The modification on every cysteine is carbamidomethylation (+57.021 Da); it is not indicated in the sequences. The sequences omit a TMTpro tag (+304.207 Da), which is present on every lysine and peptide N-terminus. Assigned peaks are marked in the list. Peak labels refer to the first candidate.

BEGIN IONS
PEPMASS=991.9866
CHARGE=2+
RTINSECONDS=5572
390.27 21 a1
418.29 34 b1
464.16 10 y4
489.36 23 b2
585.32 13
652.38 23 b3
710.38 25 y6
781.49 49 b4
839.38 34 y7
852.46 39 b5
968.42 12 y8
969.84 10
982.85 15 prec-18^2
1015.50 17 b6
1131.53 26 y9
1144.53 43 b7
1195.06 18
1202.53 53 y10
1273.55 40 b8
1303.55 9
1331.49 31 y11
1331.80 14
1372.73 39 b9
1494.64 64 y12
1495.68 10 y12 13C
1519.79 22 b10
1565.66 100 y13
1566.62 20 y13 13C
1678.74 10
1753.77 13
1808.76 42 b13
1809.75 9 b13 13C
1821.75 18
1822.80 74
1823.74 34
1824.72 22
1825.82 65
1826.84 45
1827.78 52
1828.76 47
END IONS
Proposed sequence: LAYEAYEEVFSSDR (prob. 99%)
Formula: C83[13C]7H132N18[15N]2O30
Calculated mass: 1981.9594 Da
Matched intensity: 64%
Bond coverage: 11 of 13
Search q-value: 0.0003
Organism: Streptomyces formicae
Order not fixed by the main ion series: S11-D13

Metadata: Organism of origin: Streptomyces formicae. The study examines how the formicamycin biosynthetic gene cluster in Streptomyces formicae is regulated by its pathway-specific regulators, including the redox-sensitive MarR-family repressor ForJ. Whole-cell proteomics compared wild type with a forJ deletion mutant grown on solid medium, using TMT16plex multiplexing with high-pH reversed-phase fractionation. Sample details: material: whole-cell biomass; medium: SFM agar; time: 5 days growth. Enzyme used for proteolysis: trypsin. The mass spectrometer used was Orbitrap Eclipse, with CID as the fragmentation method. MS2 resolution: low (0.5 m/z tolerance).